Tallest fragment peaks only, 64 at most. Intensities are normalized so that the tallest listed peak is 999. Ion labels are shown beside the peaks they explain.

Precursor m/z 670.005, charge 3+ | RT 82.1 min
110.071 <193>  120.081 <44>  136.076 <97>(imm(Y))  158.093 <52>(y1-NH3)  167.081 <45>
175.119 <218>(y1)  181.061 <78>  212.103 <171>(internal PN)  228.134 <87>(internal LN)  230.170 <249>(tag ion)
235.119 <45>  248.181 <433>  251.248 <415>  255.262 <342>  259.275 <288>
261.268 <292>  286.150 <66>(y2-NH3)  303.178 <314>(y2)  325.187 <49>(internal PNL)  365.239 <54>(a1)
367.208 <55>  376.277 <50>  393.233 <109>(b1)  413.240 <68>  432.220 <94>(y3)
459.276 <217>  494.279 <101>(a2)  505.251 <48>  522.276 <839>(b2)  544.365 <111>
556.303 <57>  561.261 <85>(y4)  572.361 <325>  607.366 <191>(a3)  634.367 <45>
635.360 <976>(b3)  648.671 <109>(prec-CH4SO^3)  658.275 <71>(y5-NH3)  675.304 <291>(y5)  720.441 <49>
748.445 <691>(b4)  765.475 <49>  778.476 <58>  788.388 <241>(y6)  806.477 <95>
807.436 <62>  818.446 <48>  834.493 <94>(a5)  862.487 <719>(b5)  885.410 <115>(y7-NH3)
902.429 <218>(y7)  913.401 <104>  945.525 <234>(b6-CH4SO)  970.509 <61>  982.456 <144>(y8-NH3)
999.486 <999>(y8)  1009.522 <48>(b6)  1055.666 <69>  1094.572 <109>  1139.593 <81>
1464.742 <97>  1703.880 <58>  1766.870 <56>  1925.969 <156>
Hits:
1. [TMT6plex]-YEILNM[Oxidation]PNLNEEQR: 0.99
Modifications: a TMT 6/10/11-plex tag on the N-terminus and oxidation on M6
Elemental formula: C83[13C]4H139N22[15N]O29S
Calculated mass: 2006.9934 Da
Explained intensity: 64%
Organism: Staphylococcus aureus
Precursor neutral mass: 2006.993 Da
Residues whose order the peaks leave open: none

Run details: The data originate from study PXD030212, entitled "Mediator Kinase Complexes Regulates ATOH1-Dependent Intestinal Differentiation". Species: Mus musculus. Recorded for this sample: material: small intestinal organoids. The digest was prepared with trypsin. The instrument used was Orbitrap Exploris 480.